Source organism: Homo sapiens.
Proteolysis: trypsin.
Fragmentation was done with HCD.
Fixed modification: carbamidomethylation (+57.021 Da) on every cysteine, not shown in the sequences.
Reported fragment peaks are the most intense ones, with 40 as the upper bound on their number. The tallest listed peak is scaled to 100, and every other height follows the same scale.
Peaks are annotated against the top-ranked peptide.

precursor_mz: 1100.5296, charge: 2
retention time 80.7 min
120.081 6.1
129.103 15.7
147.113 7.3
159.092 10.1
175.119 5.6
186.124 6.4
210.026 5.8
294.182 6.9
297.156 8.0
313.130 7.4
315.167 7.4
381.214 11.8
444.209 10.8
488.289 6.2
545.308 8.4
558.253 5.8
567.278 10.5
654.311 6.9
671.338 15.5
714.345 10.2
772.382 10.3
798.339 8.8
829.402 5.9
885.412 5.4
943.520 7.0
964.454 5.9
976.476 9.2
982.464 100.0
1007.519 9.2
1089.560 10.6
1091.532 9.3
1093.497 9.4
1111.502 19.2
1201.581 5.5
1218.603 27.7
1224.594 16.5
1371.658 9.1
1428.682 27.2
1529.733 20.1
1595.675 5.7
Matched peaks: {"F immonium": 120.081, "y1-H2O+": 129.103, "y1+": 147.113, "b2+": 186.124, "y2+": 294.182, "b3-H2O+": 297.156, "b3+": 315.167, "y3+": 381.214, "b4+": 444.209, "b5+": 558.253, "y5+": 567.278, "b6-NH3+": 654.311, "b6+": 671.338, "y6+": 714.345, "b7+": 772.382, "b8+": 829.402, "y8+": 885.412, "y9-H2O+": 964.454, "b9+": 976.476, "y9+": 982.464, "b10+": 1089.560, "parent-H2O++": 1091.532, "y10-H2O+": 1093.497, "y10+": 1111.502, "b11-NH3+": 1201.581, "b11+": 1218.603, "y11+": 1224.594, "y12+": 1371.658, "y13+": 1428.682, "y14+": 1529.733}
Call: GKEENLTGFLEPGNFGESFK (99%)
Matched intensity: 85%; Organism: Homo sapiens